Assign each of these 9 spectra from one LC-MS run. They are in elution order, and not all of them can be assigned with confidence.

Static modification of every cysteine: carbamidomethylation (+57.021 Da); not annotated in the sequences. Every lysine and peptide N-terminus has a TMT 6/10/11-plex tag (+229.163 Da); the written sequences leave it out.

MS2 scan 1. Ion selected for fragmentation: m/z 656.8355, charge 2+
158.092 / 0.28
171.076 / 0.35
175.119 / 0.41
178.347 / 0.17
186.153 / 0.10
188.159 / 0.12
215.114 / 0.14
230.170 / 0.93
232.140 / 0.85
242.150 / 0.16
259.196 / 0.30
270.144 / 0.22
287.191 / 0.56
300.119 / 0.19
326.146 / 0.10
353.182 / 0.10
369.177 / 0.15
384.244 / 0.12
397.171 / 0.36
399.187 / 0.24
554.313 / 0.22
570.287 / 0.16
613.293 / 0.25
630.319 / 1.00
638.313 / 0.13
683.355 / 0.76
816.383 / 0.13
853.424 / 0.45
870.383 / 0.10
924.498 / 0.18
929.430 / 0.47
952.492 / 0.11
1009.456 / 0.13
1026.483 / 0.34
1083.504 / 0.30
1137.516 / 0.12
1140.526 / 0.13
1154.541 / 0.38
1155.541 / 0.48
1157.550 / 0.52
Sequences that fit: {"GPP(+15.99)GEP(+15.99)GVEGR": "75%", "another sequence or form": "25%"}
Peaks accounted for: [(175.119, "y1+"), (232.140, "y2+"), (630.319, "y6+"), (816.383, "y8+"), (929.430, "y9+"), (1026.483, "y10+"), (287.191, "b1+"), (384.244, "b2+"), (554.313, "b4+"), (683.355, "b5+"), (853.424, "b7+"), (952.492, "b8+"), (158.092, "y1-NH3+"), (215.114, "y2-NH3+"), (613.293, "y6-NH3+"), (1009.456, "y10-NH3+"), (259.196, "a1+"), (924.498, "a8+"), (171.076, "internal-P(+15.99)G"), (270.144, "internal-P(+15.99)GV"), (300.119, "internal-P(+15.99)GE"), (397.171, "internal-PP(+15.99)GE"), (399.187, "internal-EP(+15.99)GV"), (230.170, "intact tag")]

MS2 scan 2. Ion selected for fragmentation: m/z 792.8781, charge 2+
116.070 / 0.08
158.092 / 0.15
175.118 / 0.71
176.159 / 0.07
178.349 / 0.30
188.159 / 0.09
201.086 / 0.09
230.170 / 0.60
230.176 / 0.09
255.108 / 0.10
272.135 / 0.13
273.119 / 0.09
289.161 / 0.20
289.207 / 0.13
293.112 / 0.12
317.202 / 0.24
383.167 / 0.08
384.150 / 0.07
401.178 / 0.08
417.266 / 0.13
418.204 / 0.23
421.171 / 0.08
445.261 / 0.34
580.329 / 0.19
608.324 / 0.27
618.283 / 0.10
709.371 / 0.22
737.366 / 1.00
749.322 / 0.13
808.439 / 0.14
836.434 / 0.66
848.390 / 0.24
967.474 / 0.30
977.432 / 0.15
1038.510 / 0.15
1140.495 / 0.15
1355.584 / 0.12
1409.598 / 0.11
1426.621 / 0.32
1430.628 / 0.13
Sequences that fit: {"SQYEVMAEQN(+0.98)R": "65%", "SQYEVMAEQ(+0.98)NR": "30%"}
Positional isomers that this scan does not fully resolve.
Peaks accounted for (first sequence): [(175.118, "y1+"), (418.204, "y3+"), (618.283, "y5+"), (749.322, "y6+"), (848.390, "y7+"), (977.432, "y8+"), (1140.495, "y9+"), (317.202, "b1+"), (445.261, "b2+"), (608.324, "b3+"), (737.366, "b4+"), (836.434, "b5+"), (967.474, "b6+"), (1038.510, "b7+"), (158.092, "y1-NH3+"), (272.135, "y2-H2O+"), (273.119, "y2-NH3+"), (401.178, "y3-NH3+"), (289.207, "a1+"), (417.266, "a2+"), (580.329, "a3+"), (709.371, "a4+"), (808.439, "a5+"), (201.086, "internal-AE"), (293.112, "internal-YE"), (421.171, "internal-QYE"), (230.170, "intact tag")]

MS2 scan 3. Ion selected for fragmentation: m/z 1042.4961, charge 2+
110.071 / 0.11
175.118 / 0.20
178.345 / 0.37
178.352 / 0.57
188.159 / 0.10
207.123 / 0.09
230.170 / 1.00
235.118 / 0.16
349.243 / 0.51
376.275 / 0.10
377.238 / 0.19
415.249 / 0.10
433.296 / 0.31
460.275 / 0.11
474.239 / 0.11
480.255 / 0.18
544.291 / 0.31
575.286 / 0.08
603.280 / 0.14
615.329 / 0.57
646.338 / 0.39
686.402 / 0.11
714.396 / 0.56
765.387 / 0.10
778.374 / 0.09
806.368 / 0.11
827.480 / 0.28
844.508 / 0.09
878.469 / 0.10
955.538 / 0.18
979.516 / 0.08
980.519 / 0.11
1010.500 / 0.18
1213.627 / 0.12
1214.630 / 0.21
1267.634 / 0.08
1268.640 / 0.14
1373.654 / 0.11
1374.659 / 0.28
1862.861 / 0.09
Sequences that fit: {"FM(+15.99)ADCPHTIGVEFGTR selected as M+1": "99%"}
Peaks accounted for: [(175.118, "y1+"), (480.255, "y4+"), (765.387, "y7+"), (878.469, "y8+"), (979.516, "y9+"), (1213.627, "y11+"), (1373.654, "y12+"), (377.238, "b1+"), (460.275, "b2-CH4SO+"), (646.338, "b4-CH4SO+"), (806.368, "b5-CH4SO+"), (349.243, "a1+"), (110.071, "immonium H"), (230.170, "intact tag"), (980.519, "y9+ 13C"), (1214.630, "y11+ 13C"), (1374.659, "y12+ 13C")]

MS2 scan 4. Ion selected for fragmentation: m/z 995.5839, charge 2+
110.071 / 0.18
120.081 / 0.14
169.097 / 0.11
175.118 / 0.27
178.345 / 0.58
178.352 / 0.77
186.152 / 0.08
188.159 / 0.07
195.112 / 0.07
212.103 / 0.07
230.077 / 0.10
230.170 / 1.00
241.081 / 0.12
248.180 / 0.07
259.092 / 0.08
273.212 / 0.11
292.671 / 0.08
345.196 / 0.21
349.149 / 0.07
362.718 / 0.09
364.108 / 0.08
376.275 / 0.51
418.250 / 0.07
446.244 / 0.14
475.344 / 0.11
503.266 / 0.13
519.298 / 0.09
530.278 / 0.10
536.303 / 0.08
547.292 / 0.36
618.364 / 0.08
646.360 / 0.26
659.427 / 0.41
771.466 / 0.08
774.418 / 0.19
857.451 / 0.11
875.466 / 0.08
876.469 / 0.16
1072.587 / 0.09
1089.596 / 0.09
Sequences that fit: {"DTTVQTLTLQPSVK selected as M+1": "99%"}
Peaks accounted for: [(376.275, "y1+"), (475.344, "y2+"), (659.427, "y4+"), (345.196, "b1+"), (446.244, "b2+"), (547.292, "b3+"), (646.360, "b4+"), (774.418, "b5+"), (875.466, "b6+"), (1089.596, "b8+"), (857.451, "b6-H2O+"), (418.250, "a2+"), (519.298, "a3+"), (618.364, "a4+"), (230.170, "intact tag"), (876.469, "b6+ 13C")]

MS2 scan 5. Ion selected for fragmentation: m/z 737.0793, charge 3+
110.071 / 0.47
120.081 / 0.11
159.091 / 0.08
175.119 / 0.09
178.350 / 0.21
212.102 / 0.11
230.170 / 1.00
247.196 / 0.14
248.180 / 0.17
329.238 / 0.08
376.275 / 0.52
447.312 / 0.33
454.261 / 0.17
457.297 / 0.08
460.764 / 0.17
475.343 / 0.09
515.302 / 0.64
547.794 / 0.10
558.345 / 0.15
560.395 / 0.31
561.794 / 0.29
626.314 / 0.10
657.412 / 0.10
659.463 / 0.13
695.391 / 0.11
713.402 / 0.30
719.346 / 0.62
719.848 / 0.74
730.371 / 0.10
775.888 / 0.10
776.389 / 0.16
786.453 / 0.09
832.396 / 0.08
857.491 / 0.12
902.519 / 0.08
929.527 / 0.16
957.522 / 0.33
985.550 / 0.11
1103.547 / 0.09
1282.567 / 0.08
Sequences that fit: {"W(+31.99)KDSDEADLVLAK": "90%"}
Peaks accounted for: [(376.275, "y1+"), (447.312, "y2+"), (560.395, "y3+"), (659.463, "y4+"), (460.764, "b3++"), (561.794, "b5++"), (626.314, "b6++"), (719.346, "b8++"), (775.888, "b9++"), (902.519, "b3-H2O+"), (159.091, "immonium W"), (230.170, "intact tag"), (719.848, "b8++ 13C"), (776.389, "b9++ 13C")]

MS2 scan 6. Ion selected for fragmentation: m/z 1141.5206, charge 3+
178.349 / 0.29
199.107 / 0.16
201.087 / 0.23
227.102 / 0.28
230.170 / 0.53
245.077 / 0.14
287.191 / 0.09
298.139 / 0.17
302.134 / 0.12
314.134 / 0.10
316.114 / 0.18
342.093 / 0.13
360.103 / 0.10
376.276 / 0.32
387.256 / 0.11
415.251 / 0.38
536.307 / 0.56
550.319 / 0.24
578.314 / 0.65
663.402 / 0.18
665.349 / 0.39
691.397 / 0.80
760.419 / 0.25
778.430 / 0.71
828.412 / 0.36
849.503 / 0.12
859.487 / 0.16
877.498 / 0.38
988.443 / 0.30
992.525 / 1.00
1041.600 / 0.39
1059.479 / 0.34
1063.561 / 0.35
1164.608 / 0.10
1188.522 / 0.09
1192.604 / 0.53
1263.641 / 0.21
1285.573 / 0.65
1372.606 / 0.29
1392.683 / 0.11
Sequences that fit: {"GQYLSVDAEAEDDENALSPEACYECK selected as M+1": "95%"}
Peaks accounted for: [(376.276, "y1+"), (536.307, "y2+"), (665.349, "y3+"), (828.412, "y4+"), (988.443, "y5+"), (1059.479, "y6+"), (1188.522, "y7+"), (1285.573, "y8+"), (1372.606, "y9+"), (287.191, "b1+"), (415.251, "b2+"), (578.314, "b3+"), (691.397, "b4+"), (778.430, "b5+"), (877.498, "b6+"), (992.525, "b7+"), (1063.561, "b8+"), (1192.604, "b9+"), (1263.641, "b10+"), (1392.683, "b11+"), (760.419, "b5-H2O+"), (859.487, "b6-H2O+"), (387.256, "a2+"), (550.319, "a3+"), (663.402, "a4+"), (849.503, "a6+"), (1164.608, "a9+"), (199.107, "internal-PE-CO"), (201.087, "internal-AE"), (227.102, "internal-PE"), (245.077, "internal-ED"), (298.139, "internal-PEA"), (302.134, "internal-SVD"), (314.134, "internal-SPE"), (316.114, "internal-DAE"), (342.093, "internal-EDD-H2O"), (360.103, "internal-EDD"), (230.170, "intact tag")]

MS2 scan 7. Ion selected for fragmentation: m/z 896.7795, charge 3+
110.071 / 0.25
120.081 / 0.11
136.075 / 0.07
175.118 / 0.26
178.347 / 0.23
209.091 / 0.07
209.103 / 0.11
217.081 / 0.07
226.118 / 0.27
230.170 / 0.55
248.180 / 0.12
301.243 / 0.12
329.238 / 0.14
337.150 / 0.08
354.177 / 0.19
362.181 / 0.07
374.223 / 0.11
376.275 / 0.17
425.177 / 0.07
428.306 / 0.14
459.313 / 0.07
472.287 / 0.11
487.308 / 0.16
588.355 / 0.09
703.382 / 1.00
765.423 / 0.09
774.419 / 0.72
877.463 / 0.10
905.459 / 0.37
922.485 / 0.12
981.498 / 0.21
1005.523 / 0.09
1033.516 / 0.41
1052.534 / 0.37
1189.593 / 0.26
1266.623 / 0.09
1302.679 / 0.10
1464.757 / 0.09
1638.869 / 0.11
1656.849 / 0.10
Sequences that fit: {"GSITDAMQPQQLHASEVLSSGFR": "90%"}
Peaks accounted for: [(175.118, "y1+"), (765.423, "y7+"), (981.498, "y9+"), (1052.534, "y10+"), (1189.593, "y11+"), (1302.679, "y12+"), (374.223, "b2+"), (487.308, "b3+"), (588.355, "b4+"), (703.382, "b5+"), (774.419, "b6+"), (905.459, "b7+"), (1033.516, "b8+"), (362.181, "y3-NH3+"), (459.313, "a3+"), (877.463, "a7+"), (1005.523, "a8+"), (209.103, "internal-HA"), (217.081, "internal-TD"), (226.118, "internal-QP"), (354.177, "internal-QPQ"), (425.177, "internal-HASE"), (110.071, "immonium H"), (120.081, "immonium F"), (230.170, "intact tag")]

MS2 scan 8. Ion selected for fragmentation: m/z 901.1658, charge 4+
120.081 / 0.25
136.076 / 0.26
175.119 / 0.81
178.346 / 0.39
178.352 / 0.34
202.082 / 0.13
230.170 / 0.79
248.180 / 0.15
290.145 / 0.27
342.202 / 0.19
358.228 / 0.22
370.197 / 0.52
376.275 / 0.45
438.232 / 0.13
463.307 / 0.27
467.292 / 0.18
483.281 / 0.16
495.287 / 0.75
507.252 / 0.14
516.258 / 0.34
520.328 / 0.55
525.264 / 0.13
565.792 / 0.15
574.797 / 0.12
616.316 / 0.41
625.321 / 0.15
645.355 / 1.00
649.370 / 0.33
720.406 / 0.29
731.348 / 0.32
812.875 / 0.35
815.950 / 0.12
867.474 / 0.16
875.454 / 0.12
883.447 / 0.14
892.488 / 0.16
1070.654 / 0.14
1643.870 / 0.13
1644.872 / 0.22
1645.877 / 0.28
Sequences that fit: {"QHPPADSSVTMEDMNEYSNIEEFAEGSK selected as M+1": "70%", "QHPPADSSVTMEDMNEYSN(+0.98)IEEFAEGSK": "10%", "QHPPADSSVTMEDMN(+0.98)EYSNIEEFAEGSK": "10%"}
The extra dalton could be deamidation or an isotope peak.
Peaks accounted for (first sequence): [(376.275, "y1+"), (463.307, "y2+"), (520.328, "y3+"), (649.370, "y4+"), (720.406, "y5+"), (867.474, "y6+"), (358.228, "b1+"), (495.287, "b2+"), (875.454, "b6+"), (438.232, "b6++"), (525.264, "b8++"), (574.797, "b9++"), (625.321, "b10++"), (812.875, "b13++"), (516.258, "b8-H2O++"), (565.792, "b9-H2O++"), (616.316, "b10-H2O++"), (467.292, "a2+"), (202.082, "internal-SN"), (120.081, "immonium F"), (136.076, "immonium Y"), (230.170, "intact tag")]

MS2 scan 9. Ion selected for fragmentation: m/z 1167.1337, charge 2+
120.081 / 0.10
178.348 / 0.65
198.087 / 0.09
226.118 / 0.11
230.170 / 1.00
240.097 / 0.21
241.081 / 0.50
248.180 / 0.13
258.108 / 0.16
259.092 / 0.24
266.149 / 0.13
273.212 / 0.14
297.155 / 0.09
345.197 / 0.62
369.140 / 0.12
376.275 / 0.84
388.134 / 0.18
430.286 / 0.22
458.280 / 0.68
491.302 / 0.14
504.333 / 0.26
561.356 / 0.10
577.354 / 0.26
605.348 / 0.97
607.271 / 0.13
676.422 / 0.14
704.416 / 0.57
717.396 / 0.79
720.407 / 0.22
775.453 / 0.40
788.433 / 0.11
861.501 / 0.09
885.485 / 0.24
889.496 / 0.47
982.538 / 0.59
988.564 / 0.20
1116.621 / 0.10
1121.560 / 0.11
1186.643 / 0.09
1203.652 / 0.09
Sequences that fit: {"DLFVANVQSFPPAPEDK selected as M+1": "99%"}
Peaks accounted for: [(376.275, "y1+"), (491.302, "y2+"), (717.396, "y4+"), (788.433, "y5+"), (885.485, "y6+"), (982.538, "y7+"), (345.197, "b1+"), (458.280, "b2+"), (605.348, "b3+"), (704.416, "b4+"), (775.453, "b5+"), (889.496, "b6+"), (988.564, "b7+"), (1116.621, "b8+"), (1203.652, "b9+"), (430.286, "a2+"), (577.354, "a3+"), (676.422, "a4+"), (861.501, "a6+"), (266.149, "internal-PPA"), (607.271, "internal-PPAPED"), (120.081, "immonium F"), (230.170, "intact tag")]

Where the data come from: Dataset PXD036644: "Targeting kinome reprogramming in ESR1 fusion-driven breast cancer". Organisms in this study: Homo sapiens and Mus musculus. Sample conditions: material: patient-derived xenograft tumor; clinical group: ER-positive breast cancer; fraction: 05. Enzyme: trypsin. The instrument in this experiment was LTQ Orbitrap; ions were fragmented by HCD.